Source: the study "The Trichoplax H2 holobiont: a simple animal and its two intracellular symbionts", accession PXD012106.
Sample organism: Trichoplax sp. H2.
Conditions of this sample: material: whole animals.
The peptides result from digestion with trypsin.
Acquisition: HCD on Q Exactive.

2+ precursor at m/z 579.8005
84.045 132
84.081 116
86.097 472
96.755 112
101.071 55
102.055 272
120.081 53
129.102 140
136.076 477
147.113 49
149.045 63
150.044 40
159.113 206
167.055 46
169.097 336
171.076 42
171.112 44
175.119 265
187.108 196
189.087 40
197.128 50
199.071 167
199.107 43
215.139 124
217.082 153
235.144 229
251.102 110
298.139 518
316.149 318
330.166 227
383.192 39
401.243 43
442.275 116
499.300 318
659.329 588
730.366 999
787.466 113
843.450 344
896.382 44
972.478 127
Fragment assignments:
m/z 175.119: y1
m/z 442.275: y4
m/z 499.300: y5
m/z 659.329: y6
m/z 330.166: y6^2
m/z 730.366: y7
m/z 843.450: y8
m/z 187.108: b2
m/z 316.149: b3
m/z 169.097: b2-H2O
m/z 298.139: b3-H2O
m/z 159.113: a2
m/z 171.112: int. AV
m/z 189.087: int. SE-CO
m/z 199.071: int. SE-H2O
m/z 217.082: int. SE
m/z 84.045: imm. E-H2O
m/z 86.097: imm. L/I
m/z 102.055: imm. E
Top hit: VSEIAC[Carbamidomethyl]GPAVR, probability 0.99
PTMs: carbamidomethylation on C6
Theoretical neutral mass: 1157.5863 Da
Error: +0.1 ppm
Protein match: Methyltransferase domain-containing protein (TRIADDRAFT_56139, B3RXA4)
Position in protein: 55-65